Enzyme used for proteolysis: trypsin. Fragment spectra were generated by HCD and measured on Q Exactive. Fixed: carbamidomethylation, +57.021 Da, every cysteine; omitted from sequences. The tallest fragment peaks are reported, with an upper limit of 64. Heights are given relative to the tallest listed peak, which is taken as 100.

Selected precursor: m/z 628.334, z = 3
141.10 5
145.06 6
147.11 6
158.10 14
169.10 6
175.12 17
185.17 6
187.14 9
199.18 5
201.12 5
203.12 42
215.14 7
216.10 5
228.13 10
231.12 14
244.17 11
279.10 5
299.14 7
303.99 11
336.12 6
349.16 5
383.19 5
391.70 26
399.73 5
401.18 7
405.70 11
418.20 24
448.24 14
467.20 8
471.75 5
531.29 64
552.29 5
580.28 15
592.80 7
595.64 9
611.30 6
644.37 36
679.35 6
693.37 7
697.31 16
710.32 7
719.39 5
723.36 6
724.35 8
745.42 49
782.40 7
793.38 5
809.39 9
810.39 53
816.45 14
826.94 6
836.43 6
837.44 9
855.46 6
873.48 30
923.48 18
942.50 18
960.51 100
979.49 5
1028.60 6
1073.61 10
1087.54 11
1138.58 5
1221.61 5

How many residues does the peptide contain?
17 residues.

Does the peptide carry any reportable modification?
No, there is none to report.

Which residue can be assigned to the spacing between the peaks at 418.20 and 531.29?
gap=113.09; residue=leucine or isoleucine (L/I); residue mass=113.08

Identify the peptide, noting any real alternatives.
MVSQHNLISGATLINER
Certainty: high

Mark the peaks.
145.06 internal-SG; 175.12 y1; 187.14 internal-TL-CO; 201.12 internal-IS; 203.12 a2; 215.14 internal-TL; 216.10 internal-SQ; 228.13 internal-NL; 231.12 b2; 349.16 b6++; 399.73 y7-H2O++; 401.18 y3-NH3; 405.70 b7++; 418.20 y3; 467.20 internal-SQHN; 471.75 y9-H2O++; 531.29 y4; 611.30 b12-H2O++; 644.37 y5; 697.31 b6; 719.39 y13++; 745.42 y6; 782.40 a7; 810.39 b7; 816.45 y7; 826.94 y15++; 855.46 y8-H2O; 873.48 y8; 923.48 b8; 942.50 y9-H2O; 960.51 y9; 1073.61 y10; 1138.58 b11; 1221.61 b12-H2O
Apparently also in the isolation window: YDGLVGM(ox)FDPK, charge 2, m/z 629.30; its peaks: 147.11 y1; 244.17 y2; 279.10 b2; 336.12 b3; 710.32 y6; 809.39 y7; 979.49 y9